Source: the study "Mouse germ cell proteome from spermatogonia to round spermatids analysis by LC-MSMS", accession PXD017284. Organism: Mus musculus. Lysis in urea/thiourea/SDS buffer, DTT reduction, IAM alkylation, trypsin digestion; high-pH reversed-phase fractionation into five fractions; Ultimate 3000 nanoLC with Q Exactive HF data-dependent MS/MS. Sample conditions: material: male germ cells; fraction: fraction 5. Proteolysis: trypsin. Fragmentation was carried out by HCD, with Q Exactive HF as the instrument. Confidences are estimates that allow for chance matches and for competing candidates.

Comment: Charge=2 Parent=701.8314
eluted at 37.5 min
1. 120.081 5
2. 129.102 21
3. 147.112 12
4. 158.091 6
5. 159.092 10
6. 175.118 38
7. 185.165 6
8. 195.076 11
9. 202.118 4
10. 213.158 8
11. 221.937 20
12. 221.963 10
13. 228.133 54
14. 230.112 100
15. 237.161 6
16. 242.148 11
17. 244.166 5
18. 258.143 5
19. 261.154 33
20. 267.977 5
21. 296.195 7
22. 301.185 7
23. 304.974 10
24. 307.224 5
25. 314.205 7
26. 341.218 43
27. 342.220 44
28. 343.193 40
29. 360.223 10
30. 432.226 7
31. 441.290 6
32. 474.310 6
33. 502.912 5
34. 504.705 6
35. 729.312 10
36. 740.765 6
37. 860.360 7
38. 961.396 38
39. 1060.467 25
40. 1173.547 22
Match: TQLVTMC[Carbamidomethyl]HMGPK
Estimated confidence: very high
PTMs: carbamidomethylation on C7 | Elemental formula: C58H99N17O17S3 | Calculated mass: 1401.6567 Da | Error: -6.0 ppm | Matched intensity: 56% | Bonds covered: 9 of 11 | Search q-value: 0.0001 | From protein: Transcription elongation factor SPT6 (Supt6h, Q62383) | Stretches of unproven order: T1-Q2, C7-H8
Annotated peaks: 147.112 is y1, 244.166 is y2, 301.185 is y3, 432.226 is y4, 729.312 is y6, 860.360 is y7, 961.396 is y8, 1060.467 is y9, 1173.547 is y10, 230.112 is b2, 343.193 is b3, 129.102 is y1-H2O, 202.118 is a2, 185.165 is int. LV-CO, 213.158 is int. LV, 242.148 is int. QL, 296.195 is int. LVT-H2O, 314.205 is int. LVT, 341.218 is int. QLV